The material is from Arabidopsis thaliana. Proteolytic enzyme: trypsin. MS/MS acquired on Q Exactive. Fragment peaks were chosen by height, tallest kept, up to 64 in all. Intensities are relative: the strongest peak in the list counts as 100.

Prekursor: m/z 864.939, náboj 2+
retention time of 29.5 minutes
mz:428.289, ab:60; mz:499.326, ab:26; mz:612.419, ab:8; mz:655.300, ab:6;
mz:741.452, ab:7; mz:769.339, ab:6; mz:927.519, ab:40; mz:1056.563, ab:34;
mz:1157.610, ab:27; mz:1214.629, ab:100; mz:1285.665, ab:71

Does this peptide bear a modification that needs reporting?
None.

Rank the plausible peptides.
VAGSEAGTEGEEIAPLAK
Certainty: 99%
Also possible: nothing close

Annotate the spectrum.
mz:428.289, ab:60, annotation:y4; mz:499.326, ab:26, annotation:y5; mz:612.419, ab:8, annotation:n/a; mz:655.300, ab:6, annotation:n/a;
mz:741.452, ab:7, annotation:y7; mz:769.339, ab:6, annotation:n/a; mz:927.519, ab:40, annotation:y9; mz:1056.563, ab:34, annotation:y10;
mz:1157.610, ab:27, annotation:y11; mz:1214.629, ab:100, annotation:y12; mz:1285.665, ab:71, annotation:y13

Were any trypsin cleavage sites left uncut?
None.

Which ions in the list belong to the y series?
y4, y5, y7, y9, y10, y11, y12 and y13.